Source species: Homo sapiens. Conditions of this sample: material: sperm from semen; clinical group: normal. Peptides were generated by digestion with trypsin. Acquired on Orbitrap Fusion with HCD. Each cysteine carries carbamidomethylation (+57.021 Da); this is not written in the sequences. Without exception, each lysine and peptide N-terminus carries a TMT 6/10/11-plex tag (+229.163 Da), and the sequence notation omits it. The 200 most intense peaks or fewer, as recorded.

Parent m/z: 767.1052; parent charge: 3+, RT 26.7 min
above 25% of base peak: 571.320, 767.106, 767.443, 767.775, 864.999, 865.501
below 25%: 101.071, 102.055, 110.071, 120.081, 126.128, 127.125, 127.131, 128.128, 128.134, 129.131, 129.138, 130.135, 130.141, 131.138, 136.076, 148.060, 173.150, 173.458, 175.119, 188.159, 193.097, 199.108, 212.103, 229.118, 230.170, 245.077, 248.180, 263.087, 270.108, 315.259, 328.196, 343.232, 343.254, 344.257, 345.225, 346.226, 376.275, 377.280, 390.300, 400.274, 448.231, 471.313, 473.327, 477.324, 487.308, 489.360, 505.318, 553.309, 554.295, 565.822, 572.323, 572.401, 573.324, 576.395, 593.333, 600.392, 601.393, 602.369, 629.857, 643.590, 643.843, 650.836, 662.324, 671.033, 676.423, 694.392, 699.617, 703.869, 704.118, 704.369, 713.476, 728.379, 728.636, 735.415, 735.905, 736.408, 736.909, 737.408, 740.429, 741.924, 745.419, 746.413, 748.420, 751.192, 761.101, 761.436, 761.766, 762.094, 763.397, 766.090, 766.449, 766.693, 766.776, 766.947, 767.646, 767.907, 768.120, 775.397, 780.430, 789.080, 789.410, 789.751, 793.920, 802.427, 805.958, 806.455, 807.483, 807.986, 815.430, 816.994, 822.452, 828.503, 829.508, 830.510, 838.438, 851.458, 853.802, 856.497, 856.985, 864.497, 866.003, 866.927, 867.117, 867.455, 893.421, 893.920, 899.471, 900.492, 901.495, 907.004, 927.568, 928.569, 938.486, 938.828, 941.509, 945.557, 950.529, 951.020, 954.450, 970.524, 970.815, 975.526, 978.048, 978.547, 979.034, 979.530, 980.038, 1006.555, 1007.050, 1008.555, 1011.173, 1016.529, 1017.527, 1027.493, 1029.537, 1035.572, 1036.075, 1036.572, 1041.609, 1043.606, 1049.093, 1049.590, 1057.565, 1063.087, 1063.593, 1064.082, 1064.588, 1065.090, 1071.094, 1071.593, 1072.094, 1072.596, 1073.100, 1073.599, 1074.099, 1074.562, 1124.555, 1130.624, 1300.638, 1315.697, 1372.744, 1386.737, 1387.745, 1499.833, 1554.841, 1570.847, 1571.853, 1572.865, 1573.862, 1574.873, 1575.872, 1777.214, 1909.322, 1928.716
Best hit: IGSLIDVNQSKDPEGLR
Reliability: secure, 99%
Mods: only the fixed ones
Elemental formula: C94[13C]8H173N25[15N]2O32
Calculated monoisotopic mass: 2298.2949 Da
Cleavages seen: 15 of 16
Fragment matches: 767.443 = parent+++ M+1, 767.106 = parent+++, 767.775 = parent+++ M+2, 571.320 = y5, 864.999 = b12++, 865.501 = b12++ M+1, 866.003 = b12++ M+2, 828.503 = b6, 572.323 = y5 M+1, 128.134 = reporter, 230.170 = intact tag, 736.408 = y11++, 130.141 = reporter, 131.138 = reporter, 128.128 = reporter, 736.909 = y11++ M+1, 130.135 = reporter, 129.138 = reporter, 126.128 = reporter, 979.034 = y16++, 129.131 = reporter, 127.125 = reporter, 761.436 = parent-NH3+++, 127.131 = reporter, 979.530 = y16++ M+1, 829.508 = b6 M+1, 175.119 = y1, 345.225 = y3, 761.766 = parent-NH3+++ M+1, 343.254 = b1, 600.392 = b4, 978.048 = b14++, 737.408 = y11++ M+2, 762.094 = parent-NH3+++ M+2, 315.259 = a1, 761.101 = parent-H2O+++, 980.038 = y16++ M+2, 487.308 = b3, 573.324 = y5 M+2, 713.476 = b5, 1007.050 = b15++ M+1, 1006.555 = b15++, 807.483 = b11++, 927.568 = b7, 978.547 = b14++ M+1, 554.295 = y5-NH3, 807.986 = b11++ M+1, 346.226 = y3 M+1, 400.274 = b2, 101.071 = immonium Q, 328.196 = y3-NH3, 793.920 = y12++, 102.055 = immonium E, 907.004 = y14++, 572.401 = a4, 928.569 = b7 M+1, 601.393 = b4 M+1, 1041.609 = b8, 950.529 = y15++, 553.309 = y5-H2O, 830.510 = b6 M+2, 565.822 = y8++, 344.257 = b1 M+1, 1372.744 = y10, 970.524 = y16-NH3++, 941.509 = y15-H2O++, 229.118 = ID internal, 1043.606 = y7, 629.857 = y9++